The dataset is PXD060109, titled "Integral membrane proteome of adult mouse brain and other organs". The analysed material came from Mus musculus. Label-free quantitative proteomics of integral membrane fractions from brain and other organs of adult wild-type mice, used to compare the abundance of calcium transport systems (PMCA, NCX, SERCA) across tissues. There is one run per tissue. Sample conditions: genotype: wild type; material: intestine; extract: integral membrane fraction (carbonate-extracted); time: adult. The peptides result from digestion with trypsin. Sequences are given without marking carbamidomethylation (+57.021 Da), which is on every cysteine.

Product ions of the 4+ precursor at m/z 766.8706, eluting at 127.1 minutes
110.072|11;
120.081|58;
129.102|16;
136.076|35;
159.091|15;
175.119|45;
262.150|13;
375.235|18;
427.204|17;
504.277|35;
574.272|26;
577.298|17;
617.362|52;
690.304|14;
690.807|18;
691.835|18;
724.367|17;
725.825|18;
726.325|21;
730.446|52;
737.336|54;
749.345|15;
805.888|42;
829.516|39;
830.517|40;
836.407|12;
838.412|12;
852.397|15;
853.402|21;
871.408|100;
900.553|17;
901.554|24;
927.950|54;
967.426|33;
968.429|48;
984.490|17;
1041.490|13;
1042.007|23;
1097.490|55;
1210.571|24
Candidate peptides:
  KGDIYFNSGDLLMIDRENFVYFHDR - 99%
Modified residues: none
Explained intensity: 54%
Cleavages seen: 15 of 24
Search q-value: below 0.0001
From protein: Long-chain fatty acid transport protein 2 (Slc27a2, O35488)
Location: 456-480
Protein's organism: Mus musculus
Precursor neutral mass: 3063.453 Da
Peak identities:
110.072|11 imm. H;
120.081|58 imm. F;
129.102|16 ?;
136.076|35 imm. Y;
159.091|15 ?;
175.119|45 y1;
262.150|13 ?;
375.235|18 ?;
427.204|17 y3;
504.277|35 ?;
574.272|26 y4;
577.298|17 b5;
617.362|52 ?;
690.304|14 ?;
690.807|18 ?;
691.835|18 y10++;
724.367|17 b6;
725.825|18 ?;
726.325|21 ?;
730.446|52 ?;
737.336|54 y5;
749.345|15 y11++;
805.888|42 y12++;
829.516|39 ?;
830.517|40 ?;
836.407|12 y6;
838.412|12 b7;
852.397|15 ?;
853.402|21 ?;
871.408|100 y13++;
900.553|17 ?;
901.554|24 ?;
927.950|54 y14++;
967.426|33 ?;
968.429|48 ?;
984.490|17 ?;
1041.490|13 ?;
1042.007|23 y16++;
1097.490|55 b10;
1210.571|24 b11
Likely also present: DSWVHGAVDPSSGTAVLLEISR (3+), giving y2 262.150, y3 375.235, y4 504.277, y5 617.362, y6 730.446, y7 829.516, b8 852.397, y8 900.553, b9 967.426